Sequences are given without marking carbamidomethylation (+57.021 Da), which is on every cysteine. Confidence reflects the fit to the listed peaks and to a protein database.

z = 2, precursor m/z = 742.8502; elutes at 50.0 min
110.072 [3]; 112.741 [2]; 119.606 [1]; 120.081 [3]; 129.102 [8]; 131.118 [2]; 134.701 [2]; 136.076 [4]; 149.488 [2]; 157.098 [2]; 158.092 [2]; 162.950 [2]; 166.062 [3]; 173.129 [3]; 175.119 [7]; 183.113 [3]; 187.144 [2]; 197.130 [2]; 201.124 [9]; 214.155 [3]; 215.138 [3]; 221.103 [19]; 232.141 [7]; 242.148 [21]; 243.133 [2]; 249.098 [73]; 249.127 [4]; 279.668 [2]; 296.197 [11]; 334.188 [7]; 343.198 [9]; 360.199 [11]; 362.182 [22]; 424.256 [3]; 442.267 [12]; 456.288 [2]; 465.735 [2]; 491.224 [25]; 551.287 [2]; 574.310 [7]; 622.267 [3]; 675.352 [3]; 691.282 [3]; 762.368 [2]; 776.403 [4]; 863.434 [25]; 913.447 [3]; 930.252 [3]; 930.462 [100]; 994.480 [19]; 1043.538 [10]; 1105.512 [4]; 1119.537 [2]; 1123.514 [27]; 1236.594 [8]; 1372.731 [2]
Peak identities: immonium H 110.072, VG-CO internal 129.102, VG internal 157.098, y1-NH3 158.092, y1 175.119, IE-CO internal 215.138, a2 221.103, y2 232.141, IE internal 243.133, b2 249.098, a3 334.188, b3 362.182, b4 491.224, y5 574.310, b5 622.267, y6 675.352, b6-H2O 691.282, y7 776.403, y8 863.434, y9 994.480, y10-H2O 1105.512, y10 1123.514, y11 1236.594
Top hit: (-17.03)-QHIEMSTTGWVGR
Posterior probability: 0.99
Modifications: cyclisation to pyroglutamate on the N-terminus; Theoretical neutral mass: 1483.6878 Da; Matched intensity: 54%; Bonds covered: 9 of 12; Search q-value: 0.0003; Species: Homo sapiens; Order not shown by the fragments: Q1-H2, G9-V11

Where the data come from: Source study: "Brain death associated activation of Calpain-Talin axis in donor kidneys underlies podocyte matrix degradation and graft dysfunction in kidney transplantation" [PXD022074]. The specimen is from Homo sapiens. Sample details: run type: fraction series; material: kidney cortex biopsy, pooled; fraction: gel slice 05. Digestion enzyme: trypsin. MS instrument: Q Exactive HF.